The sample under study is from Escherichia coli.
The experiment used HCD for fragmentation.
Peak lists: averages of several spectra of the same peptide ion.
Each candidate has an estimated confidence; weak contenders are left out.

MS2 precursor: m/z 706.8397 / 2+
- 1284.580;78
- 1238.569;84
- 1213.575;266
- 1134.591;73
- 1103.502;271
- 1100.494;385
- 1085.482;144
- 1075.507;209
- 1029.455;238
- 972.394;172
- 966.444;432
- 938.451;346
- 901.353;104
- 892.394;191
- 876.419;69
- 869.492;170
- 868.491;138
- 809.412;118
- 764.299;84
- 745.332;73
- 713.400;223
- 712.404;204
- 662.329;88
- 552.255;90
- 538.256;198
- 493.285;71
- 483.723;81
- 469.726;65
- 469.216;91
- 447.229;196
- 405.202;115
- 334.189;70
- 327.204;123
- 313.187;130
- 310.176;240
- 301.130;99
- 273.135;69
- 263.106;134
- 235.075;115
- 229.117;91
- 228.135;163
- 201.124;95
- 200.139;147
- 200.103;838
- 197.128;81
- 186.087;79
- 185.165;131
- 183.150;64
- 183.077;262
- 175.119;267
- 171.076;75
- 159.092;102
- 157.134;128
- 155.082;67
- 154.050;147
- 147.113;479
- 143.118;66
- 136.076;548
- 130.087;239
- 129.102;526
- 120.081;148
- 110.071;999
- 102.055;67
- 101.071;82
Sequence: AQIAHFFEHYK and a sodium ion in place of a proton (+21.982 Da), position not fixed by the fragments (99%)
Protein match: Inorganic pyrophosphatase (ppa, P0A7A9)
Position in protein: 133-143
Taxon: Escherichia coli
Ions assigned: y1 (147.113), y2 (310.176), y5 (745.332), y6 (892.394), y7 (1029.455), y8 (1100.494), y9 (1213.575), b2 (200.103), b3 (313.187), b8 (966.444), b8^2+ (483.723), b9 (1103.502), b9^2+ (552.255), y1-18 (129.102), y1-17 (130.087), b2-17 (183.077), b9-18 (1085.482), a8 (938.451), a9 (1075.507), HY-28 internal (273.135), HY internal (301.130), imm. Q (101.071), imm. H (110.071), imm. F (120.081), imm. Y (136.076)